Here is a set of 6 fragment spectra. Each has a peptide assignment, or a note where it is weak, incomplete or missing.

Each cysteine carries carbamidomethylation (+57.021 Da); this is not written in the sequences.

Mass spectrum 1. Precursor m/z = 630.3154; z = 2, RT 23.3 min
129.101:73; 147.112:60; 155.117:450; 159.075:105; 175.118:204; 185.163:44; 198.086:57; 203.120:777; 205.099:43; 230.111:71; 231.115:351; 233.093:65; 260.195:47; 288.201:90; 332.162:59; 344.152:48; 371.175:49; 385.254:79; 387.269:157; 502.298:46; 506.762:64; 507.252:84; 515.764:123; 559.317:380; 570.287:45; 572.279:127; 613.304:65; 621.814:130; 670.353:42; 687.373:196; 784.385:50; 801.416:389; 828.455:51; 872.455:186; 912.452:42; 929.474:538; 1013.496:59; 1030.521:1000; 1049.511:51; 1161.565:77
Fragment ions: y1 +R = 175.118, y2 +I = 288.201, y3 +P = 385.254, y7 = 828.455
Assignment: SESQNSEIPIR - likely

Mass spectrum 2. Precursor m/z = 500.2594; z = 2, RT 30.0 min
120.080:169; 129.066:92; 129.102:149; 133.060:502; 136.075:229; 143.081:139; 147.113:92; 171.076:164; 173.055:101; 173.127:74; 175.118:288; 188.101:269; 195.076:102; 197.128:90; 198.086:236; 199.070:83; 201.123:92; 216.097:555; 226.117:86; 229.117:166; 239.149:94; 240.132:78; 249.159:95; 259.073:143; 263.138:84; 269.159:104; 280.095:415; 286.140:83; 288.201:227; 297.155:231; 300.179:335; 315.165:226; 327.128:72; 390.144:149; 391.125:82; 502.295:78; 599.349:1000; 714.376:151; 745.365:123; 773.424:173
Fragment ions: y1 +R = 175.118, y4 +VID = 502.295, y5 +P = 599.349, y5^2 = 300.179, y6 +D = 714.376, b2 +GD = 173.055, b3 +L = 286.140
Assignment: GDLDPVIDR - near certain

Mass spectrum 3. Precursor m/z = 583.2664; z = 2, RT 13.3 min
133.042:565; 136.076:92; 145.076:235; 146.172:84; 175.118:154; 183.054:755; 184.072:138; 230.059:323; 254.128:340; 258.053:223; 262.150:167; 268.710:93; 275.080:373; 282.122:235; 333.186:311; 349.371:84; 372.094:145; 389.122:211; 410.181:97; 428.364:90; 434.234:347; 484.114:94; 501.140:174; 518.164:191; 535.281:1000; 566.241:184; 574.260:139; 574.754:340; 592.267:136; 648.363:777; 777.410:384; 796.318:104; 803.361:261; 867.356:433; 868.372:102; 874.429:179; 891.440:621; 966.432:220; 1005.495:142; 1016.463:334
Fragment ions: y1 +R = 175.118, y2 +S = 262.150, y3 +A = 333.186, y4 +T = 434.234, y5 +T = 535.281, y6 +L = 648.363, y7 +E = 777.410, y9 +NN = 1005.495, b2 +CN = 275.080, b3 +N = 389.122, b4 +E = 518.164, y8-NH3 = 874.429, b2-NH3 = 258.053, b3-NH3 = 372.094, b4-NH3 = 501.140, a1 = 133.042, precursor-H2O^2 = 574.260, precursor-NH3^2 = 574.754
Assignment: CNNELTTASR - near certain

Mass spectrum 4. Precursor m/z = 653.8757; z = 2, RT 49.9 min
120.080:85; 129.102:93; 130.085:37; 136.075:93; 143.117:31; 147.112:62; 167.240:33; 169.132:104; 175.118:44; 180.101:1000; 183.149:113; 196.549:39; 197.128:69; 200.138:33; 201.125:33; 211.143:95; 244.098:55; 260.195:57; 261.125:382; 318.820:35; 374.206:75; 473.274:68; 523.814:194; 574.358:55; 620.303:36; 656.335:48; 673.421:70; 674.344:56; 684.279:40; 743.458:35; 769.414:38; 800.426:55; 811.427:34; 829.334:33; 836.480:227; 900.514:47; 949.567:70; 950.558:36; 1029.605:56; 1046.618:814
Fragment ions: y1 +K = 147.112, y2 +L = 260.195, y5 +NSI = 574.358, y6 +V = 673.421, y7 +Y = 836.480, y8 +L = 949.567, y9 +P = 1046.618, y9^2 = 523.814, b2 +LM[+15.9949] = 261.125, y1-H2O = 129.102, y1-NH3 = 130.085, b2-CH4SO = 197.128, int. PL-CO = 183.149, int. PL = 211.143, int. PLY = 374.206, int. PLYV = 473.274, int. PLYVNS = 674.344, imm. Y = 136.075
Assignment: LM[+15.9949]PLYVNSILK - near certain

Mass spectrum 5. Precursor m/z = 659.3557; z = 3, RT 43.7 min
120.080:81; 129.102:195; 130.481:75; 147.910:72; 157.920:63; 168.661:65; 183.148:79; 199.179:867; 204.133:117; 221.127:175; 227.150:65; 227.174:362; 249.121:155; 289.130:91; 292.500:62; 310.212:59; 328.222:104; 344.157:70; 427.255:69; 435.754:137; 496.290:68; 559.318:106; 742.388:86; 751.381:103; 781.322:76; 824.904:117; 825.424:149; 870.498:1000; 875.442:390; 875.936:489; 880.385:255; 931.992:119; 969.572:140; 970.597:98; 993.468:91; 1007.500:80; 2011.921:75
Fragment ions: y2 +GK = 204.133, y5 +NQI = 559.318, y8 +PIT = 870.498, y8^2 = 435.754, y9 +V = 969.572, y13^2 = 751.381, y15^2 +TF = 875.442, y16^2 +L = 931.992, b2 +IL = 227.174, b3 +T = 328.222, b8 = 1007.500, y1-H2O = 129.102, y13-H2O^2 = 742.388, b3-H2O = 310.212, a2 = 199.179, int. TF-CO = 221.127, int. TF = 249.121, int. CK = 289.130, int. TNQ = 344.157, imm. F = 120.080, y15^2 isotope = 875.936
Assignment: ILTFEDCKVPITNQIGK - near certain

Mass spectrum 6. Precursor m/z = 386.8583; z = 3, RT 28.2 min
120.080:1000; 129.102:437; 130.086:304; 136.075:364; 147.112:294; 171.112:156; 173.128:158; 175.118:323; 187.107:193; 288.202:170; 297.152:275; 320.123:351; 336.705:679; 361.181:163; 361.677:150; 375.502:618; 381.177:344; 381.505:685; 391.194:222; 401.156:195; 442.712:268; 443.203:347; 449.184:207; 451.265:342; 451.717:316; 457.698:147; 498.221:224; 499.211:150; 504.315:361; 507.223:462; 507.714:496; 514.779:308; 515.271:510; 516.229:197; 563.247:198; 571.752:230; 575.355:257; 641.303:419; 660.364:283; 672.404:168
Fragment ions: y1 +K = 147.112, y5 = 641.303, b3 +FGD = 320.123, y1-H2O = 129.102, y1-NH3 = 130.086, precursor-NH3^3 = 381.177, imm. F = 120.080
Assignment: FGDVVPEMHK - very likely

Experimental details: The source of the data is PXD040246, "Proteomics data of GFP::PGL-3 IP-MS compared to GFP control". Taxonomy: Caenorhabditis elegans. Conditions of this sample: material: embryos; treatment: heat stress (26 °C); extract: GFP-Trap immunoprecipitation. Proteins were cut into peptides with trypsin. Recorded with HCD fragmentation (instrument: Orbitrap Exploris 480).